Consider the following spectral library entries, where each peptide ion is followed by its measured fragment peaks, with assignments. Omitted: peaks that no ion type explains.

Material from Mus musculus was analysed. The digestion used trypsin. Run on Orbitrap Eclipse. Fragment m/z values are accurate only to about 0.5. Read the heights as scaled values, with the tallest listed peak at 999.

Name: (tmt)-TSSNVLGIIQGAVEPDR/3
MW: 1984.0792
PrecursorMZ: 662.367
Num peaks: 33
359.8 130 b5++
370.2 137 y3-NH3
387.2 365 y3
427.2 104 y8-H2O++
436.4 108 y8++
444.9 240 b7++
498.2 51 y4-H2O
501.3 59 b8++
505.3 69 b3
516.3 172 y4
615.3 115 y5
619.3 516 b4
620.3 109 b4 13C
625.4 64 y12-H2O++
686.4 120 y6
718.4 538 b5
743.4 641 y7
744.5 166 y7 13C
831.4 168 b6
854.3 184 y8-NH3
871.4 448 y8
872.4 121 y8 13C
888.5 999 b7
889.5 329 b7 13C
984.5 290 y9
985.6 108 y9 13C
1001.6 340 b8
1002.5 99 b8 13C
1114.6 63 b9
1115.7 43 b9 13C
1154.6 185 y11
1155.7 97 y11 13C
1267.7 17 y12
Conf.: 99%

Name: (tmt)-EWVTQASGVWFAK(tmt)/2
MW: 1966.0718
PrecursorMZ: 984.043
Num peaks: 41
331.3 419 a1
359.2 999 b1
360.2 231 b1 13C
376.3 487 y1
377.2 106 y1 13C
430.3 42 y2-NH3
447.3 411 y2
448.4 108 y2 13C
517.3 317 a2
545.3 751 b2
546.4 308 b2 13C
594.4 349 y3
616.4 154 a3
626.4 23 b3-H2O
644.4 449 b3
727.4 98 b4-H2O
745.5 284 b4
746.5 142 b4 13C
762.4 83 y4-H2O
780.4 389 y4
781.4 248 y4 13C
845.5 60 a5
855.5 67 b5-H2O
856.4 82 b5-NH3
873.5 219 b5
879.5 50 y5
936.5 78 y6
944.5 155 b6
1014.5 26 b7-NH3
1023.6 135 y7
1031.5 129 b7
1032.4 100 b7 13C
1088.6 182 b8
1094.8 63 y8
1159.7 46 a9
1170.5 25 b9-NH3
1187.7 144 b9
1205.6 45 y9-NH3
1222.7 40 y9
1323.7 65 y10
1373.6 29 b10
Conf.: 99%

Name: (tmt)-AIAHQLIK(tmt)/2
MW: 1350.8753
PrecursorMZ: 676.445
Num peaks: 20
273.3 243 a1
301.3 626 b1
376.4 999 y1
377.5 304 y1 13C
386.4 232 a2
414.5 663 b2
485.5 593 b3
489.5 470 y2
602.4 408 y3
622.6 498 b4
623.6 200 b4 13C
667.9 344 precursor-H2O++
713.5 170 y4-NH3
730.4 408 y4
750.5 425 b5
863.5 229 b6
867.5 380 y5
938.7 311 y6
976.6 202 b7
1051.6 148 y7
Conf.: 99%

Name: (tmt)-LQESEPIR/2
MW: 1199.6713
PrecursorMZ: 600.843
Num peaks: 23
271.3 117 y2-NH3
315.2 228 a1
343.3 297 b1
368.2 468 y3-NH3
385.3 798 y3
443.3 33 a2
471.4 247 b2
514.4 48 y4
572.3 138 a3
591.9 93 precursor-H2O++
669.3 118 b4-H2O
687.4 373 b4
712.3 24 y6-H2O
730.4 127 y6
798.4 90 b5-H2O
816.4 999 b5
817.4 121 b5 13C
840.4 54 y7-H2O
858.4 362 y7
896.5 31 b6-NH3
913.4 206 b6
998.6 145 a7
1026.6 228 b7
Conf.: 99%

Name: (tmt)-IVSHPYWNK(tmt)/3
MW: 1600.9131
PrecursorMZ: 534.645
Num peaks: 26
315.3 183 a1
325.0 108 b4-H2O++
334.0 362 b4++
343.3 378 b1
376.3 317 y1
377.2 70 y1 13C
382.5 57 b5++
414.3 53 a2
442.4 451 b2
443.4 119 b2 13C
469.1 143 y5++
490.4 727 y2
491.5 201 y2 13C
501.4 118 a3
511.4 244 b3-H2O
529.4 999 b3
530.6 349 b3 13C
648.4 162 b4-H2O
659.4 91 y3-NH3
666.5 482 b4
676.4 922 y3
677.6 455 y3 13C
822.4 23 y4-NH3
823.4 13 y4-NH3 13C
839.5 319 y4
936.5 148 y5
Conf.: 99%

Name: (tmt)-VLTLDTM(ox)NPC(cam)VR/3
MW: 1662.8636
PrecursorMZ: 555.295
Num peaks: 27
266.2 221 y4++
274.2 142 y2
301.3 133 a1
329.2 302 b1
434.2 103 y3
442.3 577 b2
501.2 246 b7-H2O++
515.3 186 a3
525.4 258 b3-H2O
531.3 999 y4
532.3 273 y4 13C
543.4 670 b3
628.4 151 y5-NH3 or a4
638.4 149 b4-H2O
645.3 587 y5
646.4 199 y5 13C
656.3 308 b4
657.3 108 b4 13C
771.5 612 b5
772.6 166 b5 13C
854.5 273 b6-H2O
855.7 78 b6-H2O 13C
872.6 169 b6
893.3 52 y7
1001.5 29 b7-H2O
1008.5 28 y8
1019.5 31 b7
Conf.: 99%